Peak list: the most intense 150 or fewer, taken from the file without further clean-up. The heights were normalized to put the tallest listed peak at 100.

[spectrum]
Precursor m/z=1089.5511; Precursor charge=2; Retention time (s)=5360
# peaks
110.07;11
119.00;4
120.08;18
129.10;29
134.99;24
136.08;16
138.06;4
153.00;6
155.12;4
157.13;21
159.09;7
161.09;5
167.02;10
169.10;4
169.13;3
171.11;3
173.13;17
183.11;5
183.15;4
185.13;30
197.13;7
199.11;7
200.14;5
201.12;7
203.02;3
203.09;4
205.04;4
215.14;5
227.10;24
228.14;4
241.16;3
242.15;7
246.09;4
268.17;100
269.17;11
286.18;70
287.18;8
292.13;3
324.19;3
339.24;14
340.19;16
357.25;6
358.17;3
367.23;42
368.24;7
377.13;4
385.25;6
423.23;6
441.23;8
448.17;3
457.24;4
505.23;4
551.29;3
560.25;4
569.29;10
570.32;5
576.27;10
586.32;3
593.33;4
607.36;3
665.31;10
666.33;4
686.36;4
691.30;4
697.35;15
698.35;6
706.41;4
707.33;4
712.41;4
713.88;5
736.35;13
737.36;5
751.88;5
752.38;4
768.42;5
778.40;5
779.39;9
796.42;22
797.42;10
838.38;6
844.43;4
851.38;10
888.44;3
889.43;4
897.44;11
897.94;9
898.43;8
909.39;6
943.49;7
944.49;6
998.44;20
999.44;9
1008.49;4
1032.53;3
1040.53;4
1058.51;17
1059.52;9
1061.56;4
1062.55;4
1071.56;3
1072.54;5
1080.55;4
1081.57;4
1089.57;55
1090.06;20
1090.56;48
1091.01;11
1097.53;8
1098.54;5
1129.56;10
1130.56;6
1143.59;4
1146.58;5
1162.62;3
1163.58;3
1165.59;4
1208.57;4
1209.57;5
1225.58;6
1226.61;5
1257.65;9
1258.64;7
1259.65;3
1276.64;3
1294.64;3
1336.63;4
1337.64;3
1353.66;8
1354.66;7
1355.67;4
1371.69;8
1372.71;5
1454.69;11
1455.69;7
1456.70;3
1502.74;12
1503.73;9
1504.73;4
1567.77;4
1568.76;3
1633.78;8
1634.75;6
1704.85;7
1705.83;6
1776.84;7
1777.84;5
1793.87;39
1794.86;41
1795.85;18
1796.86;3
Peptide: ALTVPELTQQVFDAKNMMAA
Certainty: confident, 99%
Other contenders: nothing close
Elemental formula: C95H156N24O30S2
Calculated monoisotopic mass: 2177.0861 Da
Mass error: +0.7 ppm
Share of listed intensity explained: 50%
Bonds covered: 14 of 19
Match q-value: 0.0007
From protein: Tubulin beta chain (TUBB, P07437)
Residues: 283-302
Protein's organism: Homo sapiens
Precursor neutral mass: 2177.088 Da
Annotated peaks: 161.09 y2 +AA, 292.13 y3 +M, 665.31 y6 +KNM, 736.35 y7 +A, 851.38 y8 +D, 998.44 y9 +F, 1097.53 y10 +V, 1225.58 y11 +Q, 1353.66 y12 +Q, 1454.69 y13 +T, 1567.77 y14 +L, 1793.87 y16 +PE, 897.44 y16^2, 185.13 b2 +AL, 286.18 b3 +T, 385.25 b4 +V, 1208.57 y11-NH3, 1336.63 y12-NH3, 1776.84 y16-NH3, 888.44 y16-H2O^2, 268.17 b3-H2O, 367.23 b4-H2O, 593.33 b6-H2O, 706.41 b7-H2O, 157.13 a2, 357.25 a4, 1080.55 precursor-H2O^2, 169.13 VP-CO internal, 173.13 TV-CO internal, 183.11 TV-H2O internal, 197.13 VP internal, 199.11 PE-CO internal, 200.14 AK internal, 201.12 TV internal, 203.09 MA internal, 215.14 LT internal, 227.10 PE internal, 228.14 QV internal, 246.09 NM internal, 340.19 PEL internal, 377.13 NMM internal, 441.23 PELT internal, 448.17 NMMA internal, 457.24 TQQV internal, 569.29 PELTQ internal, 697.35 PELTQQ internal, 120.08 immonium F, 269.17 b3-H2O isotope, 287.18 b3 isotope, 368.24 b4-H2O isotope, 698.35 PELTQQ internal isotope, 897.94 y16^2 isotope, 898.43 y16^2 2nd isotope, 999.44 y9 isotope, 1098.54 y10 isotope, 1209.57 y11-NH3 isotope, 1337.64 y12-NH3 isotope, 1354.66 y12 isotope, 1455.69 y13 isotope, 1456.70 y13 2nd isotope, 1568.76 y14 isotope, 1777.84 y16-NH3 isotope

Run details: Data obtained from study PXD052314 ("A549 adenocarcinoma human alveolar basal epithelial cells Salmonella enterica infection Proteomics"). Species listed for the study: Escherichia coli and Homo sapiens. The sample: strain: A549; material: cells. Enzyme: none (no digestion step). The fragmentation method was HCD, and the measurements were made on Orbitrap Exploris 480.